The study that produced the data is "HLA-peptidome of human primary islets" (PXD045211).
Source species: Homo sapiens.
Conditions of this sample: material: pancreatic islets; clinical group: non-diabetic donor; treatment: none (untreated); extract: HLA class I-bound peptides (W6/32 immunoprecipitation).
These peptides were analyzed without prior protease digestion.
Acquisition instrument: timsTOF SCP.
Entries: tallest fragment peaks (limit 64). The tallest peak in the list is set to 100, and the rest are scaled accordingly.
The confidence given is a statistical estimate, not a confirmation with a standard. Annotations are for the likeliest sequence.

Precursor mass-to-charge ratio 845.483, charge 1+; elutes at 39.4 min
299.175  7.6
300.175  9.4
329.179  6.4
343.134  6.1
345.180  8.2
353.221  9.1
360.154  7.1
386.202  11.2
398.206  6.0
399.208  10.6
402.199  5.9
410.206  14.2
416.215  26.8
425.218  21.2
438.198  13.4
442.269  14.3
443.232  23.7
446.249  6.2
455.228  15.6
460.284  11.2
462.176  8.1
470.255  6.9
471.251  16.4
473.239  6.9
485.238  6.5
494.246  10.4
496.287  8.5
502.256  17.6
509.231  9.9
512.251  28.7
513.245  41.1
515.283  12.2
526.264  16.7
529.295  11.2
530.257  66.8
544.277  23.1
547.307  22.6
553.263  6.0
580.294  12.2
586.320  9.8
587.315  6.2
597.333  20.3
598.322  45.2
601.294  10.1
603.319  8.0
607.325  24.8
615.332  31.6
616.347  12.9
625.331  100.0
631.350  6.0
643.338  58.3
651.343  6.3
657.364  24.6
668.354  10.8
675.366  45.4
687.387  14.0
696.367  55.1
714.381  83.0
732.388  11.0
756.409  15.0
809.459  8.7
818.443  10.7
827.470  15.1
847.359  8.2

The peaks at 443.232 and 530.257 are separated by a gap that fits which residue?
Between the peaks lies a gap of 87.025, matching serine (S), for which the residue mass is 87.032.

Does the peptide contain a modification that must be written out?
No, nothing to report.

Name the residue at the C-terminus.
Leucine or isoleucine, i.e. L/I.

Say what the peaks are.
  460.284 y5
  547.307 y6 +S
  675.366 y7 +Q
  299.175 b3 +AVQ
  386.202 b4 +S
  443.232 b5 +G
  530.257 b6 +S
  643.338 b7 +L
  714.381 b8 +A
  442.269 y5-H2O
  529.295 y6-H2O
  657.364 y7-H2O
  756.409 y8-H2O
  425.218 b5-H2O
  512.251 b6-H2O
  625.331 b7-H2O
  696.367 b8-H2O
  502.256 a6
  827.470 precursor-H2O
  329.179 GSLA internal
  345.180 SGSL internal
  360.154 QSGS internal

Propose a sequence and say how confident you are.
AVQSGSLAL, probability 0.99

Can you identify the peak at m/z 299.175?
The peak at m/z 299.175 belongs to b3, i.e. the first 3 residues (AVQ), charge 1+.

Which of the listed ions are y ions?
y5, y6 and y7.